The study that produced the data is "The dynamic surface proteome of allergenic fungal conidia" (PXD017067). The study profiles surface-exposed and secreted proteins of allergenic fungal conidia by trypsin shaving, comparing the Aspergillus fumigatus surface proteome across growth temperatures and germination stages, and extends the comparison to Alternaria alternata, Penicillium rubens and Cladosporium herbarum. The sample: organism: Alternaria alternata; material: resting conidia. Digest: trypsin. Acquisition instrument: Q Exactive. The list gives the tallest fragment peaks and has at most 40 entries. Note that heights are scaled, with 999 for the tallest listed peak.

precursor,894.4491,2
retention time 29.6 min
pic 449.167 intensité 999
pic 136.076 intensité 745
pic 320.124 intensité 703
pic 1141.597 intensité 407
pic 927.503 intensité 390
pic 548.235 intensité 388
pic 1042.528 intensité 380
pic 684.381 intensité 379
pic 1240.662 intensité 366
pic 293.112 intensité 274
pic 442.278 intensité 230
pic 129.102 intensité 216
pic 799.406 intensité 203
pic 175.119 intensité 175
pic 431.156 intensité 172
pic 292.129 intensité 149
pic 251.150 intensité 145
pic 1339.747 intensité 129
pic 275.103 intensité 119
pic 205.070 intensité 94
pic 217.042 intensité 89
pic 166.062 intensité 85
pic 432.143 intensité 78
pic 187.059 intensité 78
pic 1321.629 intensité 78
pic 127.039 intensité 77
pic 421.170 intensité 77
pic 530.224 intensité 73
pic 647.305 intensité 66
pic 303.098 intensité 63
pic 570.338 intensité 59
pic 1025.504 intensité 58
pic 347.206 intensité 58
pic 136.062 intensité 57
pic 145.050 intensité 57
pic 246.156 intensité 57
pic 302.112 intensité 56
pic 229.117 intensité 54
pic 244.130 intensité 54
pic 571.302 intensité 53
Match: (fo)-QYEVVVDKDNQPVAR 60%
Fragment ions: y(1) (175.119); y(2) (246.156); y(4) (442.278); y(5) (570.338); y(6) (684.381); y(7) (799.406); y(8) (927.503); y(9) (1042.528); y(10) (1141.597); y(10)++ (571.302); y(11) (1240.662); b(2) (320.124); b(3) (449.167); b(4) (548.235); b(5) (647.305); y(9)-NH3 (1025.504); b(2)-H2O (302.112); b(2)-NH3 (303.098); b(3)-H2O (431.156); b(3)-NH3 (432.143); b(4)-H2O (530.224); a(2) (292.129); a(3) (421.170); internal-EV (229.117); internal-DK (244.130); internal-YE-H2O (275.103); internal-YE (293.112); Imm-Y (136.076)